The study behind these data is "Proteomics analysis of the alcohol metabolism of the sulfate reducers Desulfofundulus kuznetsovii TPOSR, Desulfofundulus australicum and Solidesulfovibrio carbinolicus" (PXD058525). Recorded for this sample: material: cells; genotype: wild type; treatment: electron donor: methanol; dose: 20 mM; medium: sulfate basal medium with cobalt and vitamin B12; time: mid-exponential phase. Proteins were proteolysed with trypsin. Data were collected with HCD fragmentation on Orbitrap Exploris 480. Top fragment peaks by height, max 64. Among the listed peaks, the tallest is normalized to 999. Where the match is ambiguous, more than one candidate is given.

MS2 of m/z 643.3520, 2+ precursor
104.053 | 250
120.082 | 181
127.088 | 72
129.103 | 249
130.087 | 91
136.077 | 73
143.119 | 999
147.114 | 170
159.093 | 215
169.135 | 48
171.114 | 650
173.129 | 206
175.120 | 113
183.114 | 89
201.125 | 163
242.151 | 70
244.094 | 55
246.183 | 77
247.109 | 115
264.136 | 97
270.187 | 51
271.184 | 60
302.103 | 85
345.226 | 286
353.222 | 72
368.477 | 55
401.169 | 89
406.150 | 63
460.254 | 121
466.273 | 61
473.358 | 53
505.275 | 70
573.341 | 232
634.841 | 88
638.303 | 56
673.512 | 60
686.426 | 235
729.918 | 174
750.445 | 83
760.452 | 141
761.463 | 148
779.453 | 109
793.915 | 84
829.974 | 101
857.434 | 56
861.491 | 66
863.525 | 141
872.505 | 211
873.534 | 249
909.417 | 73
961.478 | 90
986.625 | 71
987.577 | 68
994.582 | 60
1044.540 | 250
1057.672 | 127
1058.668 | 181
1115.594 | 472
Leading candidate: AVAGDWLLN[+0.9840]GIR
Certainty: secure
Precursor error: +5.3 ppm
Bonds covered: 8 of 11
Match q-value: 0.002
From protein: 3-octaprenyl-4-hydroxybenzoate carboxy-lyase (C3Y92_05150, A0A4P6HHQ7)
Residues: 528-539
Fragment annotation:
| m/z | ion |
|---|---|
| 143.119 | a2 |
| 171.114 | b2 |
| 1115.594 | y10 |
| 345.226 | y3 |
| 686.426 | y6 |
| 573.341 | y5 |
| 159.093 | imm(W) |
| 872.505 | y7 |
| 460.254 | y4 |
| 175.120 | y1 |
| 634.841 | precursor-NH3++ |
| 242.151 | b3 |
| 244.094 | AGD internal |